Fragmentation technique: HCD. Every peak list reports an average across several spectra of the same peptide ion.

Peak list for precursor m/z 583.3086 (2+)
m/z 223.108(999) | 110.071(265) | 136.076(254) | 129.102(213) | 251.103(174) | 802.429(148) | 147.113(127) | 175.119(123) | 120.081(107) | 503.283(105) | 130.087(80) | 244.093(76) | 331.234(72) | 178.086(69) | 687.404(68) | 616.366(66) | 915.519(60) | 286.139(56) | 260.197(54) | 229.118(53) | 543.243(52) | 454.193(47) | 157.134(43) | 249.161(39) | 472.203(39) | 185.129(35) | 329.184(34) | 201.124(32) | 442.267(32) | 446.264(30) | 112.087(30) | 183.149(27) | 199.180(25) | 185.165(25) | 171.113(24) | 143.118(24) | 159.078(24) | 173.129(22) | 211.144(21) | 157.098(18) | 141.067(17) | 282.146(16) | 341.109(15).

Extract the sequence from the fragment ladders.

Precursor record: m/z 583.3086 | charge 2+ | neutral mass 1164.603 Da.

Reading from the C-terminal end, the y series starts at water plus a proton (19.018):
y1 147.113: +128.095 = K
y2 260.197: +113.084 = L/I
y3 331.234: +71.037 = A
y4 446.264: +115.030 = D
y5 503.283: +57.019 = G
y6 616.366: +113.083 = L/I
y7 687.404: +71.038 = A
y8 802.429: +115.025 = a mass that would fit D
y9 915.519: +113.090 = L/I
How far from the last y ion to MH+? 250.09 = a gap that fits C + F, or S + Y (order open)

These singly charged ions give only part of the sequence: <gap 250.09>L<gap 115.025>ALGDALK. Read L as L or I.

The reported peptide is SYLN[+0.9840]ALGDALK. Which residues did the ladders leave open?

Gap 250.09 -> SY (250.095)
Gap 115.025 -> N[+0.9840] (115.027)
Peptide mass: 1164.603 Da (calculated).

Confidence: firm
Fragment matches:
- 129.10: y1-18
- 130.09: y1-17
- 136.08: immonium Y
- 143.12: internal LG-28
- 147.11: y1
- 157.13: internal AL-28
- 171.11: internal LG
- 185.13: internal AL
- 201.12: internal LN[+0.9840]-28
- 223.11: a2
- 229.12: internal LN[+0.9840]
- 244.09: internal GDA
- 251.10: b2
- 260.20: y2
- 286.14: internal LGD
- 331.23: y3
- 446.26: y4
- 503.28: y5
- 616.37: y6
- 687.40: y7
- 802.43: y8
- 915.52: y9